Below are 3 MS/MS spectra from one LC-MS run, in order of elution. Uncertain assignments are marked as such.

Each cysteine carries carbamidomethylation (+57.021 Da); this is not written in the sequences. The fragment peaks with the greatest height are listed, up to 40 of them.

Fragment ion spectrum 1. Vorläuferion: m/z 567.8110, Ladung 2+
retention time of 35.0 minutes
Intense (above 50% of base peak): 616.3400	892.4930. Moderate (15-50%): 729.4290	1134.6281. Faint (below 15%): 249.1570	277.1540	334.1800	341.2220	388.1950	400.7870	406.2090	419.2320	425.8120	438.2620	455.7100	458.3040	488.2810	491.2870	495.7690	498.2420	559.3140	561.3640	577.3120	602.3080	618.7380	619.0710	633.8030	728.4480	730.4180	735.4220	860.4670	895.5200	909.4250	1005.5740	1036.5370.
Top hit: none found

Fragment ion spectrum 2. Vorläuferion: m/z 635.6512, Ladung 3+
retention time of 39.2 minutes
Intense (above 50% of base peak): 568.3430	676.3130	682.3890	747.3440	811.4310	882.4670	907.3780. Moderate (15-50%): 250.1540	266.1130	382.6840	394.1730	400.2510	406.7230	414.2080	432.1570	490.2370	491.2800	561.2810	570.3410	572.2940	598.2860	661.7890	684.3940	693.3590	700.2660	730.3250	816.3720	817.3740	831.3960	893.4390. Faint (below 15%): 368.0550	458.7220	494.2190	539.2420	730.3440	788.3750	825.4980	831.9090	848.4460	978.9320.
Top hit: no confident match

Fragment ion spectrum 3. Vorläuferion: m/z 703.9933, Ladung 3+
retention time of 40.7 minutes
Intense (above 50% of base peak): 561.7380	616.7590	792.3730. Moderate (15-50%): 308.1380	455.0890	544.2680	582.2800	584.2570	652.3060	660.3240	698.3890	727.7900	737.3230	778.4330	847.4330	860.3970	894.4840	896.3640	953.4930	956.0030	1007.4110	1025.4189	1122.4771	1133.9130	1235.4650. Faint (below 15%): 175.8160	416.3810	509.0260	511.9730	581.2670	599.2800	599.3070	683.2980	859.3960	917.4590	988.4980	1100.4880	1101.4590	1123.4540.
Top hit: GMALGMVSQLPEEDATSMSR
ID confidence: fairly high, 90%
Monoisotopic mass: 2108.9541 Da; Taxon: Chlamydomonas reinhardtii
Peak assignments:
mz,ion
561.7380,y10^2
581.2670,y5
652.3060,y6
660.3240,b7
860.3970,y16-H2O^2
896.3640,y8
988.4980,b10
1007.4110,y9-H2O
1025.4189,y9
1122.4771,y10

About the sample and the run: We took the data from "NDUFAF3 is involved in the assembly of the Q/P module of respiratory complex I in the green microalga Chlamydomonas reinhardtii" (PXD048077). Sample organism: Chlamydomonas reinhardtii. The sample: material: purified mitochondria; extract: immunoprecipitation eluate. Digestion of the proteins employed trypsin. Acquired on Q Exactive.